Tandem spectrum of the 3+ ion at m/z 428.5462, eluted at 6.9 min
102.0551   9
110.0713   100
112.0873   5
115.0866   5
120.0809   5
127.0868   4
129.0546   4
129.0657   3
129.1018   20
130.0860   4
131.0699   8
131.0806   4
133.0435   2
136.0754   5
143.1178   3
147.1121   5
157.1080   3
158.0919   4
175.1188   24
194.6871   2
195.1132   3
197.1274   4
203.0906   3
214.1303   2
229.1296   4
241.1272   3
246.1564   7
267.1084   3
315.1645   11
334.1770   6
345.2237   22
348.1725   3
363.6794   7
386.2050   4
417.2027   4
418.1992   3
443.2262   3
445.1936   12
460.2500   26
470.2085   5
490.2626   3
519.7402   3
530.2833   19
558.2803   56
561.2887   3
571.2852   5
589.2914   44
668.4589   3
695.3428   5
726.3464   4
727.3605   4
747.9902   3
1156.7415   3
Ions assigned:
175.1188 → y1+ +R
246.1564 → y2+ +A
345.2237 → y3+ +V
460.2500 → y4+ +D
589.2914 → y5+ +E
726.3464 → y6+ +H
363.6794 → y6++
445.1936 → b4+
558.2803 → b5+ +L
695.3428 → b6+ +H
348.1725 → b6++
470.2085 → b8++ +ED
519.7402 → b9++ +V
157.1080 → y1-H2O+
158.0919 → y1-NH3+
229.1296 → y2-NH3+
443.2262 → y4-NH3+
571.2852 → y5-H2O+
133.0435 → a1+
417.2027 → a4+
530.2833 → a5+
129.0657 → internal GA
214.1303 → internal RG
267.1084 → internal HE
102.0551 → Imm-E
110.0713 → Imm-H
112.0873 → Imm-R-NH3
Likeliest peptide: C[Carbamidomethyl]RGALHEDVAR
Confidence in the match: secure
Modifications: carbamidomethylation on C1
Chemical formula: C51H86N20O17S
Error: -2.6 ppm
Intensity explained: 76%
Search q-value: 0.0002
Protein match: Testis-specific serine/threonine-protein kinase 2 (Tssk2, O54863)
Residues: 104-114
Species: Mus musculus
Observed mass: 1282.617 Da

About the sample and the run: The specimen is from Mus musculus. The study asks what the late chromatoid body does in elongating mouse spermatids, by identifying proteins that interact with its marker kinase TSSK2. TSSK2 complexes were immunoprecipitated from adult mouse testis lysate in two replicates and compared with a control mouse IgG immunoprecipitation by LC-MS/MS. Recorded for this sample: strain: C57BL/6; material: testis lysate; treatment: anti-TSSK2 immunoprecipitation; extract: co-immunoprecipitation on Protein G beads. Proteolysis: trypsin. Fragmentation by HCD; spectra measured on Q Exactive HF.